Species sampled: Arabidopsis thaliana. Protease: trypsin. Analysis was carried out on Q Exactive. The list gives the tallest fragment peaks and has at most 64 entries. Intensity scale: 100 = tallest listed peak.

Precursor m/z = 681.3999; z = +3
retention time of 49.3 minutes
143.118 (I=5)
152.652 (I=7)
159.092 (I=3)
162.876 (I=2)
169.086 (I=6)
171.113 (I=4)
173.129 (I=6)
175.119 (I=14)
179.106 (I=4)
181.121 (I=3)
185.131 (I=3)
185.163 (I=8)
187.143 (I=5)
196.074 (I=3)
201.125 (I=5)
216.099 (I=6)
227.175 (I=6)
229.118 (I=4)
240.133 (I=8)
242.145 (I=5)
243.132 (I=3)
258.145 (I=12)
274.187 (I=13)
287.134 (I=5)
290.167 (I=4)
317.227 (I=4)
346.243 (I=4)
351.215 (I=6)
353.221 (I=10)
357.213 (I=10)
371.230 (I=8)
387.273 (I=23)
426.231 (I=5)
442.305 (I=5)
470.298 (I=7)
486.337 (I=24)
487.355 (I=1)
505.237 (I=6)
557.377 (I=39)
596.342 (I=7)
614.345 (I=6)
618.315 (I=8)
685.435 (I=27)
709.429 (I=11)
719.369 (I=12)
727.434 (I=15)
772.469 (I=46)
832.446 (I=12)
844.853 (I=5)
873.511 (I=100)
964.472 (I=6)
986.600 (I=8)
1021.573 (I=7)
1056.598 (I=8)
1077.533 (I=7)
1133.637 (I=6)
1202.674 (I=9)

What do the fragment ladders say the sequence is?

The precursor sits at m/z 681.3999 with charge 3+, so the neutral mass is 2041.178 Da.

Series: y; read from: C-terminus; start: water plus a proton (19.018):
y1 175.119: +156.101 = R
y2 274.187: +99.068 = V
y3 387.273: +113.086 = L/I
y4 486.337: +99.064 = V
y5 557.377: +71.040 = A
y6 685.435: +128.058 = Q
y7 772.469: +87.034 = S
y8 873.511: +101.042 = T
y9 986.600: +113.089 = L/I
y11 1202.674: +216.074 = a mass that would fit C + L/I, or D + T, or E + S
Between the last y ion and the whole peptide (MH+): 839.51 = an unassigned stretch

From a start of one proton (1.007), the b ions read from the N-terminal end:
b2 171.113: +170.106 = a mass that would fit A + V, or G + L/I
b3 258.145: +87.032 = S
b4 371.230: +113.085 = L/I
b5 470.298: +99.068 = V
b7 614.345: +144.047 = a mass that would fit G + S
b8 727.434: +113.089 = L/I
b 1056.598: +329.164 = an unassigned stretch

Joining the ladders at b 727.434 and y 1202.674: 113.08 = L/I

What the steps support is [gap 170.106]SLV[gap 144.047]LL[gap 216.074]LTSQAVLVR; they leave the rest open. L stands for leucine or isoleucine, which have the same mass.

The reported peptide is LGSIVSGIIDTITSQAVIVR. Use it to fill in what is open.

170.106: LG, 170.106 by calculation
144.047: SG, 144.053 by calculation
216.074: DT, 216.075 by calculation
Peptide mass: 2041.178 Da (calculated).

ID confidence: 99%
Interpreted peaks:
* 143.118 = a2+
* 171.113 = b2+
* 173.129 = int. SI-CO
* 175.119 = y1+
* 201.125 = int. SI
* 216.099 = int. SQ
* 227.175 = int. II
* 229.118 = int. ID
* 240.133 = b3-H2O+
* 258.145 = b3+
* 274.187 = y2+
* 287.134 = int. SQA
* 353.221 = b4-H2O+
* 357.213 = int. GSIV
* 371.230 = b4+
* 387.273 = y3+
* 442.305 = a5+
* 470.298 = b5+
* 486.337 = y4+
* 557.377 = y5+
* 596.342 = b7-H2O+
* 614.345 = b7+
* 685.435 = y6+
* 709.429 = b8-H2O+
* 727.434 = b8+
* 772.469 = y7+
* 873.511 = y8+
* 986.600 = y9+
* 1056.598 = b11+
* 1202.674 = y11+